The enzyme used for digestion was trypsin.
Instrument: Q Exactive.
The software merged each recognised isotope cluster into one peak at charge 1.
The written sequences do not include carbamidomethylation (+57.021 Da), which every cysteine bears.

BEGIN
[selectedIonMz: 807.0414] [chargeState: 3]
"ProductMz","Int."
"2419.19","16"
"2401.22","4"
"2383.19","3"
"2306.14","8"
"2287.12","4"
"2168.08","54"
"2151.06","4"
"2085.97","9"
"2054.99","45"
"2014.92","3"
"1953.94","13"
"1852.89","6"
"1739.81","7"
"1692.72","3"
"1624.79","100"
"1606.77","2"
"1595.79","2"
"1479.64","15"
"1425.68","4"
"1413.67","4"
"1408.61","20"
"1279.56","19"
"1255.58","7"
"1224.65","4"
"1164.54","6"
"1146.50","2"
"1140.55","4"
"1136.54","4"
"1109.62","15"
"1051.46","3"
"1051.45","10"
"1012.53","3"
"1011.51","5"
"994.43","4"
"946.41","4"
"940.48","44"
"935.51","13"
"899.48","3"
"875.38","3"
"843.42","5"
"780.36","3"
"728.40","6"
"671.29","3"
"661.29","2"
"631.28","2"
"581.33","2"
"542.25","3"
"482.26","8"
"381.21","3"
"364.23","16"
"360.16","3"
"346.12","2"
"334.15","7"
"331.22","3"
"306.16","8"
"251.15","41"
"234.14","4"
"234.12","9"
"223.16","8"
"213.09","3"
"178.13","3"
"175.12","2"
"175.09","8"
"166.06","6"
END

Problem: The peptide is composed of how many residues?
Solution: It has 20 residues.

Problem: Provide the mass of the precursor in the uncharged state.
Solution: 2418.102 Da [(m/z − 1.00728) × 3].

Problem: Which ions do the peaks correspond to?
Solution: 234.14 (y2 +SK) | 381.21 (y3 +F) | 482.26 (y4 +T) | 581.33 (y5 +V) | 728.40 (y6 +F) | 843.42 (y7 +D) | 940.48 (y8 +P) | 1011.51 (y9 +A) | 1140.55 (y10 +E) | 1255.58 (y11 +D) | 1425.68 (y13 +GL) | 2014.92 (y17) | 2085.97 (y18 +A) | 1136.54 (y19^2 +W) | 334.15 (b2 +FW) | 542.25 (b4 +AH) | 671.29 (b5 +E) | 994.43 (b7 +HW) | 1051.45 (b8 +G) | 1164.54 (b9 +L) | 1279.56 (b10 +D) | 1408.61 (b11 +E) | 1479.64 (b12 +A) | 631.28 (b10-H2O^2) | 306.16 (a2) | 360.16 (internal PDF)

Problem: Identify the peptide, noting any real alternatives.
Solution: {"FWAHEHWGLDEAPDFVTFSK": 0.99}